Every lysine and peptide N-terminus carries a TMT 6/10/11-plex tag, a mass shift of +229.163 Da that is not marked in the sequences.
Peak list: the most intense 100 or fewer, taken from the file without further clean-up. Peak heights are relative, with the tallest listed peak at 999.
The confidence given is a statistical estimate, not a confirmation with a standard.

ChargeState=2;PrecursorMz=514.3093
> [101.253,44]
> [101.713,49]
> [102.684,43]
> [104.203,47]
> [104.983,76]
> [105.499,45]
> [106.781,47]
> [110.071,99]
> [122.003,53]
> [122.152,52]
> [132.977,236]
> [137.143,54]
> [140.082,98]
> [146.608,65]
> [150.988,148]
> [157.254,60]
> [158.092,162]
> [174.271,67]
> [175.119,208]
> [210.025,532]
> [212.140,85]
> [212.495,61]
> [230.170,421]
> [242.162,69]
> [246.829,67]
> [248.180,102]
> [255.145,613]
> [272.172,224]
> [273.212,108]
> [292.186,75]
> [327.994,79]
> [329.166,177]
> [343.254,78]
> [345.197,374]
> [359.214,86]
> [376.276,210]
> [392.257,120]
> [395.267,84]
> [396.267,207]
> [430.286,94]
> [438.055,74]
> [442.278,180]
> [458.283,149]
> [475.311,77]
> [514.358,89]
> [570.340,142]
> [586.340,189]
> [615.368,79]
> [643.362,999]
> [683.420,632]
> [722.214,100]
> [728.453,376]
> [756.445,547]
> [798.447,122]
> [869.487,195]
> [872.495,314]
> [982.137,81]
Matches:
* DIQGLPR: 95%
Mods: only the fixed ones
Calculated mass: 1026.6025 Da
Precursor mass error: +1.5 ppm
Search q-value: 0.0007
Ions assigned: [(175.119, "y1"), (272.172, "y2"), (442.278, "y4"), (570.340, "y5"), (683.420, "y6"), (345.197, "b1"), (458.283, "b2"), (586.340, "b3"), (643.362, "b4"), (756.445, "b5"), (158.092, "y1-NH3"), (255.145, "y2-NH3"), (430.286, "a2"), (615.368, "a4"), (728.453, "a5"), (230.170, "tag ion")]

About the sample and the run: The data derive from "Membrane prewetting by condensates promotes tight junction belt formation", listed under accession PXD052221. The sample originates from Canis lupus familiaris. Recorded for this sample: strain: MDCK-II. Proteolysis: trypsin. The mass spectrometer was Orbitrap Fusion Lumos.